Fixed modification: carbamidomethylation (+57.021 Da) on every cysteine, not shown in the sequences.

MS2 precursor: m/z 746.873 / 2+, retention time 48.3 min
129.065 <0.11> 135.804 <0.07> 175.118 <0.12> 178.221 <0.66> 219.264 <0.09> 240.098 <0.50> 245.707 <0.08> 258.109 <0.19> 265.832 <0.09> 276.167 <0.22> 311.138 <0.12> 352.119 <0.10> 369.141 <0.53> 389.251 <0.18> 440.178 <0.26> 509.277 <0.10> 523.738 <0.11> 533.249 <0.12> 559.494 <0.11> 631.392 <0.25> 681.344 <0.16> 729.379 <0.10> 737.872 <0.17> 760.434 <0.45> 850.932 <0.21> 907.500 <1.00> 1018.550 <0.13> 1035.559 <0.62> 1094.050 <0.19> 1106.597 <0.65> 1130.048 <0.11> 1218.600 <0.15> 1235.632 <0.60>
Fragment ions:
175.118  y(1)
276.167  y(2)
389.251  y(3)
631.392  y(4)
760.434  y(5)
907.500  y(6)
1035.559  y(7)
1106.597  y(8)
1235.632  y(9)
258.109  b(2)
509.277  y(7)-H2O++
240.098  b(2)-H2O
369.141  b(3)-H2O
440.178  b(4)-H2O
737.872  parent-H2O++
Likeliest peptide: EQEAQFEK(gg)LTR
Posterior probability: 0.99
PTMs: a diglycine remnant of ubiquitin on K8
Intensity explained: 68%
Cleavages seen: 9 of 10
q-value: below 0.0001
Residues whose order the peaks leave open: E1-Q2

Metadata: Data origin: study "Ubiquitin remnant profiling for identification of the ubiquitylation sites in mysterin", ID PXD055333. This one is from Homo sapiens. The sample: strain: HEK293T; material: cells; genotype: mysterin RING finger mutant (H4014N) overexpression; extract: K-ε-GG ubiquitin remnant peptide enrichment. The sample was digested using trypsin. Instrument: Orbitrap Fusion Lumos; fragmentation: HCD.